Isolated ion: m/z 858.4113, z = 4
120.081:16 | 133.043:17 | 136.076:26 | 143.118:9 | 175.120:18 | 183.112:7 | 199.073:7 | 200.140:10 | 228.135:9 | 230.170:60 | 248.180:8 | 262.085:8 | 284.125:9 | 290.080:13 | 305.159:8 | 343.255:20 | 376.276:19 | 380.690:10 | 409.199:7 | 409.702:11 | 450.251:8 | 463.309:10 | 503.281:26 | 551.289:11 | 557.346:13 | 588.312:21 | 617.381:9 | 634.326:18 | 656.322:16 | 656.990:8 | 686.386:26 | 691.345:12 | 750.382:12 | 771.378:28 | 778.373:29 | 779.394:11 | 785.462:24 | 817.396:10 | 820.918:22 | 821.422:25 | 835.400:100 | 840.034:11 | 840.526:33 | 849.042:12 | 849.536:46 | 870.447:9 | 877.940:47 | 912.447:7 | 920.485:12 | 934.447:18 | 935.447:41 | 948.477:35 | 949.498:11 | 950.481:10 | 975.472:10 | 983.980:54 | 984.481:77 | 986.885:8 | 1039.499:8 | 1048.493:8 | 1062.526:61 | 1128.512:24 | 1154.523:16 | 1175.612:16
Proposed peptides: {"[TMT6plex]-LC[Carbamidomethyl]MGSGLNLC[Carbamidomethyl]EPN[Deamidated]NK[TMT6plex]EGYYGYTGAFR": "very likely", "[TMT6plex]-LC[Carbamidomethyl]MGSGLNLC[Carbamidomethyl]EPNN[Deamidated]K[TMT6plex]EGYYGYTGAFR": "long shot"}
Positional isomers that this scan does not fully resolve.
Modifications: a TMT 6/10/11-plex tag on the N-terminus, carbamidomethylation on C2, carbamidomethylation on C10, deamidation on N13 and a TMT 6/10/11-plex tag on K15; Chemical formula: C144[13C]8H230N36[15N]2O46S3; Calculated mass: 3429.6198 Da; Precursor error: -1.1 ppm; Taxon: Homo sapiens; Measured neutral mass: 3429.616 Da
Peaks accounted for for the leading candidate:
  175.120 y1
  450.251 y4
  551.289 y5
  771.378 y7
  934.447 y8
  1154.523 y10
  820.918 y12^2
  877.940 y13^2
  935.447 y14^2
  983.980 y15^2
  656.322 y15^3
  1048.493 y16^2
  1128.512 y17^2
  343.255 b1
  503.281 b2
  634.326 b3
  691.345 b4
  778.373 b5
  835.400 b6
  948.477 b7
  1062.526 b8
  1175.612 b9
  305.159 y2-NH3
  975.472 y15-NH3^2
  1039.499 y16-H2O^2
  817.396 b6-H2O
  750.382 a5
  920.485 a7
  200.140 int. LN-CO
  228.135 int. LN
  262.085 int. C[Carbamidomethyl]E-CO
  290.080 int. C[Carbamidomethyl]E
  870.447 int. PN[Deamidated]NK[TMT6plex]EG
  120.081 imm. F
  133.043 imm. C(cam)
  136.076 imm. Y
  230.170 whole tag
  821.422 y12^2 isotope
  984.481 y15^2 isotope

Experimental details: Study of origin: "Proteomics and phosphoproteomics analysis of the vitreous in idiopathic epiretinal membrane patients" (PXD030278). Material from Homo sapiens was analysed. Sample conditions: material: vitreous humor. Enzyme used for proteolysis: trypsin. The mass spectrometer used was Orbitrap Exploris 480, with HCD as the fragmentation method.